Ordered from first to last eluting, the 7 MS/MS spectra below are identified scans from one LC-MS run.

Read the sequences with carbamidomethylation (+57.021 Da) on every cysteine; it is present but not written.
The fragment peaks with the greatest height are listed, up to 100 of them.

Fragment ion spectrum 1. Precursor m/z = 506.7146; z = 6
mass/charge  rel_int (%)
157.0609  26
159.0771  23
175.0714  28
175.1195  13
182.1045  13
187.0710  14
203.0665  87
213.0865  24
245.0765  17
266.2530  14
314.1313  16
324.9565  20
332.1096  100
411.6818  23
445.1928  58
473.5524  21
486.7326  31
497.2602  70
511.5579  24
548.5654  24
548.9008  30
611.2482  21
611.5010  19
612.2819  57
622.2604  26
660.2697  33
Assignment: SDELLPDTGEDSDEDGHNHGGHSHGGHAR (high, 90%)
Modified residues: none; Calculated monoisotopic mass: 3034.2422 Da; Share of listed intensity explained: 72%; From protein: Uncharacterized PPE family protein PPE20 (PPE20, P9WI23); Species: Mycobacterium tuberculosis
What each peak is:
159.0771  int(TG)
175.0714  a2
175.1195  y1
187.0710  int(GE)
203.0665  b2
213.0865  int(PD)
245.0765  int(DE)
314.1313  int(PDT)
332.1096  b3
445.1928  b4
486.7326  y10^2+
497.2602  y5
511.5579  y15^3+
612.2819  y12^2+
660.2697  y19^3+

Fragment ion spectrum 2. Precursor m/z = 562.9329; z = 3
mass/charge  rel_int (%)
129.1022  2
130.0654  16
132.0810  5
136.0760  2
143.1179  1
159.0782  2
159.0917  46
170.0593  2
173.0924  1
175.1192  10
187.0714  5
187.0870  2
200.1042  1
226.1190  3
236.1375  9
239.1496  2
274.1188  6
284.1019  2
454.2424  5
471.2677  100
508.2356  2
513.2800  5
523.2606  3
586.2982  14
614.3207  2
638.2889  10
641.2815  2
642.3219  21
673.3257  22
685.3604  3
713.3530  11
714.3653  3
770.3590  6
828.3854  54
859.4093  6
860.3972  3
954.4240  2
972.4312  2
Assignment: VREAGEADWSDPQAR (very high, 99%)
Modified residues: none; Calculated monoisotopic mass: 1685.7758 Da; Share of listed intensity explained: 83%
What each peak is:
159.0782  int(GE-CO)
159.0917  imm W
175.1192  y1
187.0714  int(GE)
200.1042  int(QA)
226.1190  int(PQ)
236.1375  y4^2+
239.1496  b2-NH3
274.1188  int(WS)
454.2424  y4-NH3
471.2677  y4
513.2800  b5
586.2982  y5
614.3207  a6
642.3219  b6
673.3257  y6
685.3604  a7
713.3530  b7
714.3653  b7 13C
828.3854  b8
859.4093  y7

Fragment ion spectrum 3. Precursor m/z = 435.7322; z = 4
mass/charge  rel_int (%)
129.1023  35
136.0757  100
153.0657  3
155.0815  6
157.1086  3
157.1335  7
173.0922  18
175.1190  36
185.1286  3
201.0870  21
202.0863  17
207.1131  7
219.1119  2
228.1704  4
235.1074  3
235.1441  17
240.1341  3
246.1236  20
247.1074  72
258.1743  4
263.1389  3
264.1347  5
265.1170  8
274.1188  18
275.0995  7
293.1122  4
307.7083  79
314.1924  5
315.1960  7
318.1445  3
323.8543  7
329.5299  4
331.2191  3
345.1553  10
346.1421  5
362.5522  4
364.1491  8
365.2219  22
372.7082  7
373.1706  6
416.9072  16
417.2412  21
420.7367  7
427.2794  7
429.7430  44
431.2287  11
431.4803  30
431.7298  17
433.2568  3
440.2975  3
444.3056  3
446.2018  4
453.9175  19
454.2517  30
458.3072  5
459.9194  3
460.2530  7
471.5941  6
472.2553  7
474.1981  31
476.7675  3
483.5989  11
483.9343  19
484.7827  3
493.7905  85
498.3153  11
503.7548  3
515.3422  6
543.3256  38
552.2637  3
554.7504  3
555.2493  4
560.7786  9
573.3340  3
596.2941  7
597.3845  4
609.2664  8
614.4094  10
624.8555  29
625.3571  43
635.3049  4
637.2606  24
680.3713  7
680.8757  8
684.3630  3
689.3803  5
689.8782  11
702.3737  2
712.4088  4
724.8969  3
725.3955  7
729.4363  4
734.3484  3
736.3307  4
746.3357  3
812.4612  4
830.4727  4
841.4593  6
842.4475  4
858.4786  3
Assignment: QYAEYVKEDVAIRR (very high, 99%)
Modified residues: none; Calculated monoisotopic mass: 1738.9002 Da; Share of listed intensity explained: 73%; From protein: Small ribosomal subunit protein uS3 (rpsC, P9WH37); Species: Mycobacterium tuberculosis
What each peak is:
136.0757  imm Y
157.1086  y1-H2O
157.1335  int(AI-CO)
173.0922  int(AE-CO)
175.1190  y1
185.1286  int(AI)
201.0870  int(AE)
207.1131  int(YA-CO)
228.1704  int(VK)
235.1074  int(YA)
235.1441  int(YV-CO)
258.1743  y4^2+
263.1389  int(YV)
264.1347  a2
265.1170  int(EY-CO)
274.1188  b2-H2O
275.0995  b2-NH3
293.1122  int(EY)
307.7083  y5^2+
314.1924  y2-NH3
329.5299  y8^3+
331.2191  y2
345.1553  b3-H2O
346.1421  b3-NH3
362.5522  y9^3+
364.1491  int(YAE)
365.2219  y6^2+
373.1706  int(KED)
416.9072  y10^3+
417.2412  y10^3+ 13C
420.7367  y7-H2O^2+
427.2794  y3-NH3
429.7430  y7^2+
431.2287  p-H2O^4+
431.4803  p-NH3^4+
431.7298  p-NH3^4+ 13C
440.2975  int(VAIR)
444.3056  y3
459.9194  y11^3+
474.1981  b4-H2O
483.5989  y12^3+
483.9343  y12^3+ 13C
484.7827  y8-H2O^2+
493.7905  y8^2+
498.3153  y4-NH3
515.3422  y4
543.3256  y9^2+
554.7504  b9-H2O^2+
555.2493  b9-H2O^2+ 13C
597.3845  y5-NH3
614.4094  y5
624.8555  y10^2+
625.3571  y10^2+ 13C
637.2606  b5-H2O
680.3713  y11-H2O^2+
680.8757  y11-H2O^2+ 13C
689.3803  y11^2+
712.4088  y6-NH3
724.8969  y12^2+
729.4363  y6
736.3307  b6-H2O
841.4593  y7-NH3
858.4786  y7

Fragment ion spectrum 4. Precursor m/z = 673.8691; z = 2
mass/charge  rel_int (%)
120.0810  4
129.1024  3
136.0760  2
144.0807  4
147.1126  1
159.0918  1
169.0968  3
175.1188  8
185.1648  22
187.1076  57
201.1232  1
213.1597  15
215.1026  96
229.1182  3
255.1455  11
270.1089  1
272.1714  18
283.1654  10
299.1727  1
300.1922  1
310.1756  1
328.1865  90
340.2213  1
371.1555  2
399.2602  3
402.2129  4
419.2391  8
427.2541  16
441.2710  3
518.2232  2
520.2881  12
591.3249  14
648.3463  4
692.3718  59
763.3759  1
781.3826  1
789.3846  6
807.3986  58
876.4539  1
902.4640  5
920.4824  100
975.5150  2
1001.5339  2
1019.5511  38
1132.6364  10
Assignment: DVLVIDTATFPR (very high, 99%)
Modified residues: none; Calculated monoisotopic mass: 1345.7242 Da; Share of listed intensity explained: 94%; From protein: Menaquinone reductase (menJ, P9WNY9); Species: Mycobacterium tuberculosis
What each peak is:
120.0810  imm F
175.1188  y1
185.1648  int(VL-CO)
187.1076  a2
201.1232  int(ID-CO)
213.1597  int(VL)
215.1026  b2
229.1182  int(ID)
255.1455  y2-NH3
272.1714  y2
300.1922  a3
310.1756  b3-H2O
328.1865  b3
399.2602  a4
402.2129  y3-NH3
419.2391  y3
427.2541  b4
441.2710  int(LVID)
520.2881  y4
591.3249  y5
692.3718  y6
789.3846  y7-H2O
807.3986  y7
902.4640  y8-H2O
920.4824  y8
1001.5339  y9-H2O
1019.5511  y9
1132.6364  y10

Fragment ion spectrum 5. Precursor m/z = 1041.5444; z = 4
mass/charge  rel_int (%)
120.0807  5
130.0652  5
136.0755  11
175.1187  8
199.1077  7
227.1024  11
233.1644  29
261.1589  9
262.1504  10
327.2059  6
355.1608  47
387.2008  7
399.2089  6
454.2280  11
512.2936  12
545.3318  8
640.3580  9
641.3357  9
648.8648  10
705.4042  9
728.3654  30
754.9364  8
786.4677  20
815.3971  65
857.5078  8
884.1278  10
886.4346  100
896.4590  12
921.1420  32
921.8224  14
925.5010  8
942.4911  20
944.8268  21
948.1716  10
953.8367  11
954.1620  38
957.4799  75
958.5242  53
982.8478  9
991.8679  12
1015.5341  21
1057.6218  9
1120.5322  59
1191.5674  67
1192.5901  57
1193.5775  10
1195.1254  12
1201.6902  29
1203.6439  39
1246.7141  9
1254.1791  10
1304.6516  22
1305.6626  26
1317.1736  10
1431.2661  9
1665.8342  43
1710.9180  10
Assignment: TGTLTVGRPVVTNIVAMHKDWEPEQVLAYAASSEIHSR (high, 90%)
Modified residues: none; Calculated monoisotopic mass: 4162.1270 Da; Share of listed intensity explained: 61%; From protein: Manganese-exporting P-type ATPase (ctpC, P9WPT5); Species: Mycobacterium tuberculosis
What each peak is:
136.0755  imm Y
175.1187  y1
199.1077  int(EP-CO)
227.1024  int(EP)
262.1504  y2
327.2059  int(NIV)
355.1608  int(PEQ)
399.2089  y3
454.2280  int(PEQV)
512.2936  y4
640.3580  b13-NH3^2+
641.3357  y5
648.8648  b13^2+
705.4042  b14^2+
728.3654  y6
754.9364  b15^2+
815.3971  y7
886.4346  y8
953.8367  b26^3+
957.4799  y9
1120.5322  y10
1191.5674  y11
1192.5901  y11 13C
1193.5775  y11 13C2
1195.1254  b22-NH3^2+
1203.6439  b22^2+
1304.6516  y12
1305.6626  y12 13C

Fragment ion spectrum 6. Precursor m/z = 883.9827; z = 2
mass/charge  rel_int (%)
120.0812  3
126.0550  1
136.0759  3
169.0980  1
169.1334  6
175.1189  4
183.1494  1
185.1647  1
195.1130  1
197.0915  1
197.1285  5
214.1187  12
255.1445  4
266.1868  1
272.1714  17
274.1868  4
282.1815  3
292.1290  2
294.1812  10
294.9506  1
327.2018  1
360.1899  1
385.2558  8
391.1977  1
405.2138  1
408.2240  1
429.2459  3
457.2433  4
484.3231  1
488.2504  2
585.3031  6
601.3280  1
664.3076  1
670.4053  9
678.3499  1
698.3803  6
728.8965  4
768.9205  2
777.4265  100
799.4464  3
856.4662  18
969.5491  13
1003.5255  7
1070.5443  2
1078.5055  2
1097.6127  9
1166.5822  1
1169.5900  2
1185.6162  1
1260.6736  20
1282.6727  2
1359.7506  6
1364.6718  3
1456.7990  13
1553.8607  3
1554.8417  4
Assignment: VNPPVYQLGEWVIPR (very high, 99%)
Modified residues: none; Calculated monoisotopic mass: 1765.9515 Da; Share of listed intensity explained: 87%; From protein: Putative cytochrome P450 138 (cyp138, P9WPM3); Species: Mycobacterium tuberculosis
What each peak is:
136.0759  imm Y
169.1334  int(PV-CO)
175.1189  y1
195.1130  int(PP)
197.0915  b2-NH3
197.1285  int(PV)
214.1187  b2
255.1445  y2-NH3
272.1714  y2
292.1290  int(YQ)
294.1812  int(PPV)
360.1899  int(PVY)
385.2558  y3
391.1977  b4-NH3
405.2138  int(YQL)
408.2240  b4
457.2433  int(PPVY)
484.3231  y4
488.2504  int(PVYQ)
585.3031  int(PPVYQ)
601.3280  int(PVYQL)
670.4053  y5
698.3803  int(PPVYQL)
728.8965  y12^2+
768.9205  y13-NH3^2+
777.4265  y13^2+
799.4464  y6
856.4662  y7
969.5491  y8
1097.6127  y9
1260.6736  y10
1359.7506  y11
1456.7990  y12
1553.8607  y13
1554.8417  y13 13C

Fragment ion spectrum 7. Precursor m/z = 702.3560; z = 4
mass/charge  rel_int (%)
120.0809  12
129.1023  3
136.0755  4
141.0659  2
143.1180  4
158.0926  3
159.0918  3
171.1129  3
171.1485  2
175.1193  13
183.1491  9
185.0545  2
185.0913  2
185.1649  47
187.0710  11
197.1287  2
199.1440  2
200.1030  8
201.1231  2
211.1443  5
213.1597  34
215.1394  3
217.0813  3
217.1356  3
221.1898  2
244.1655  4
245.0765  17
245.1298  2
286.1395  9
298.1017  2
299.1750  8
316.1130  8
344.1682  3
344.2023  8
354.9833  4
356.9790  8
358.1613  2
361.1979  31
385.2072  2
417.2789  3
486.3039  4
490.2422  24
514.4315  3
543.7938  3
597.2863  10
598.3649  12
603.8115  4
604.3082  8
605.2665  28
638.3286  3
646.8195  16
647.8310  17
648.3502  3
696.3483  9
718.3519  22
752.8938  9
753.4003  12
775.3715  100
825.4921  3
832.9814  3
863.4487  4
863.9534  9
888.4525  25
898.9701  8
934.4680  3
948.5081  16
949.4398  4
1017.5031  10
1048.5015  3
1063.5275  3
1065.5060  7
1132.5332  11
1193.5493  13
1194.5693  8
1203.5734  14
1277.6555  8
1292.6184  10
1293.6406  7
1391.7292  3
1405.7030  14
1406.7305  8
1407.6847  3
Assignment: IVMLTGDHPEIAQVVADELGIDEWR (very high, 99%)
Modified residues: none; Calculated monoisotopic mass: 2805.4007 Da; Share of listed intensity explained: 66%; From protein: Manganese-exporting P-type ATPase (ctpC, P9WPT5); Species: Mycobacterium tuberculosis
What each peak is:
143.1180  int(VA-CO)
158.0926  y1-NH3
159.0918  imm W
171.1129  int(VA)
171.1485  int(VV-CO)
175.1193  y1
185.1649  a2
187.0710  int(AD)
197.1287  int(LT-H2O)
199.1440  int(VV)
200.1030  int(AQ)
213.1597  b2
215.1394  int(LT)
217.0813  int(DE-CO)
217.1356  int(ML-CO)
245.0765  int(DE)
245.1298  int(ML)
286.1395  int(VAD)
298.1017  int(ADE-H2O)
299.1750  int(AQV)
316.1130  int(ADE)
344.1682  y2-NH3
344.2023  b3
358.1613  int(DEL)
361.1979  y2
385.2072  int(VVAD)
490.2422  y3
603.8115  b11^2+
605.2665  y4
718.3519  y5
752.8938  b14^2+
753.4003  b14^2+ 13C
775.3715  y6
888.4525  y7
1017.5031  y8
1132.5332  y9
1203.5734  y10
1277.6555  b12
1405.7030  b13

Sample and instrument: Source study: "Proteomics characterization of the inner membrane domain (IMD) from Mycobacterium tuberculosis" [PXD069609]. The sample was sourced from Mycobacterium tuberculosis TBR27. Sample details: material: inner membrane domain fraction; medium: Middlebrook 7H9 with OADC. Proteolysis: trypsin. Instrument for these spectra: Q Exactive.